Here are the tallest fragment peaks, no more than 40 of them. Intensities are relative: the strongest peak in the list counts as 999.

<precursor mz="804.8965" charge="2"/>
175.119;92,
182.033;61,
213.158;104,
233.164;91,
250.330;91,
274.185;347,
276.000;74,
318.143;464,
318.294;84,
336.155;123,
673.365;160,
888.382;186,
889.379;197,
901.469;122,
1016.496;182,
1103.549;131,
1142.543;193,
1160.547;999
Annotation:
- y1 +R, 175.119
- y2 +V, 274.185
- y6, 673.365
- y8 +DI, 901.469
- y9 +D, 1016.496
- y10 +S, 1103.549
- y11 +G, 1160.547
- b3 +TSF, 336.155
- y11-H2O, 1142.543
- b3-H2O, 318.143
Sequence: TSFLGSDDIGNIDVR
Certainty: 99%
Competing matches: none in contention
Modified residues: none | Calculated mass: 1607.7791 Da | Precursor error: -0.4 ppm | Cleavages seen: 8 of 14 | Protein's organism: Homo sapiens

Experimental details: The sample is from Homo sapiens. Sample details: strain: HCT116; material: cells; treatment: doxorubicin and biotin; dose: doxorubicin 1 µM; biotin 50 µM; time: 24 h; medium: McCoy's 5A with dialyzed FBS; extract: streptavidin enrichment of biotinylated proteins. Digested with trypsin. The experiment used Q Exactive as its mass spectrometer. Note that fragments of known charge are reported as if singly charged.